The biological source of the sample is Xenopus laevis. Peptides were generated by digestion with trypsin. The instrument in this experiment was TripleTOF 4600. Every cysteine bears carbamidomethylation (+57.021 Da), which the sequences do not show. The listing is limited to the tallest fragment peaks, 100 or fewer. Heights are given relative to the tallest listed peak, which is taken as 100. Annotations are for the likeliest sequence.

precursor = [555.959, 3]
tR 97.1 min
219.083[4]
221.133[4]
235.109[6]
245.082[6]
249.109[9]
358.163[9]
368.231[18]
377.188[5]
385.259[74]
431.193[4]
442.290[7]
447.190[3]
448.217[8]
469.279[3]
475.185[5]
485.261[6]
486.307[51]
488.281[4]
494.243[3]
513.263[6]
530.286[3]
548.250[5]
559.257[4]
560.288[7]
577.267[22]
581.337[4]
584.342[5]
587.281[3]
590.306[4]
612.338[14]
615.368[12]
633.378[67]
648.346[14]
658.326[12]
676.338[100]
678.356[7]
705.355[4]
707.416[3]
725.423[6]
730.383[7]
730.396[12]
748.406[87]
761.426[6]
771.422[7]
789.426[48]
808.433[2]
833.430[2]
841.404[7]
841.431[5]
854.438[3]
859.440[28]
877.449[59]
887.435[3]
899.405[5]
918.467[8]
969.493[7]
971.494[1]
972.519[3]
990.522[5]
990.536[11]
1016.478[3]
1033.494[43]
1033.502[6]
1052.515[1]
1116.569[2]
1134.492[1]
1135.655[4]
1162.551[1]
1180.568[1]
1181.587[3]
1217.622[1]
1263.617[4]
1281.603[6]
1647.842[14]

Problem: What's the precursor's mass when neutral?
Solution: From (m/z − 1.00728) × 3 we get 1664.855 Da.

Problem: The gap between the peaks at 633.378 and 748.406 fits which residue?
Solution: The separation is 115.028, consistent with aspartate (D) at residue mass 115.027.

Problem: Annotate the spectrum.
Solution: 385.259 (y3 +PIR) | 486.307 (y4 +T) | 633.378 (y5 +F) | 748.406 (y6 +D) | 877.449 (y7 +E) | 990.522 (y8 +L) | 513.263 (y13 3+) | 377.188 (b3 +KTM(ox)) | 577.267 (b5 +AE) | 676.338 (b6 +V) | 789.426 (b7 +L) | 918.467 (b8 +E) | 1033.494 (b9 +D) | 1180.568 (b10 +F) | 1281.603 (b11 +T) | 368.231 (y3-NH3) | 469.279 (y4-NH3) | 615.368 (y5-H2O) | 730.396 (y6-H2O) | 859.440 (y7-H2O) | 972.519 (y8-H2O) | 431.193 (b4-NH3) | 559.257 (b5-H2O) | 612.338 (b6-CH4SO) | 658.326 (b6-H2O) | 725.423 (b7-CH4SO) | 771.422 (b7-H2O) | 969.493 (b9-CH4SO) | 1016.478 (b9-NH3) | 1116.569 (b10-CH4SO) | 1162.551 (b10-H2O) | 1217.622 (b11-CH4SO) | 1263.617 (b11-H2O) | 648.346 (a6) | 761.426 (a7) | 219.083 (int(M(ox)A)) | 358.163 (int(LED))

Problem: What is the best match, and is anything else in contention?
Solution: KTM(ox)AEVLEDFTPIR
Conf.: near certain, 99%